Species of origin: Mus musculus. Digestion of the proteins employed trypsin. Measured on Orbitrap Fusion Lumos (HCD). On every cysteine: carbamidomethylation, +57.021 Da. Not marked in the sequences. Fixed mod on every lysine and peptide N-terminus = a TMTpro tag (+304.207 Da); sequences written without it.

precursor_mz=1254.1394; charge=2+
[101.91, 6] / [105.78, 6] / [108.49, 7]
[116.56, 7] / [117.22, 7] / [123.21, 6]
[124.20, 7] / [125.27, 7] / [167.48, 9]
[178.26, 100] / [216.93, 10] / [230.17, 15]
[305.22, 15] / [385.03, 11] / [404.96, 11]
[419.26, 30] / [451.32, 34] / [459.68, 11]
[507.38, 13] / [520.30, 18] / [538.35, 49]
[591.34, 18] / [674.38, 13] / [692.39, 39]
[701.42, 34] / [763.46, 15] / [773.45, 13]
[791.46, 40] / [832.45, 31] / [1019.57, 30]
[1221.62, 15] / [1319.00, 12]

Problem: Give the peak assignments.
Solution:
- y1+, 451.32
- y2+, 538.35
- y3+, 701.42
- y4+, 832.45
- b1+, 419.26
- b2+, 520.30
- b3+, 591.34
- b4+, 692.39
- b5+, 791.46
- b7+, 1019.57
- b9+, 1221.62
- b4-H2O+, 674.38
- b5-H2O+, 773.45
- a5+, 763.46
- intact tag, 305.22

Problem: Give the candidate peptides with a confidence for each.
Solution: NTATVLDSDGSYFMYSK (almost certain, 99%)

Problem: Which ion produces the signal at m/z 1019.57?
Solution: The peak at m/z 1019.57 is b7+: the first 7 residues (NTATVLD), charge 1+.

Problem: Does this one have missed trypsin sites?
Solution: No missed cleavages.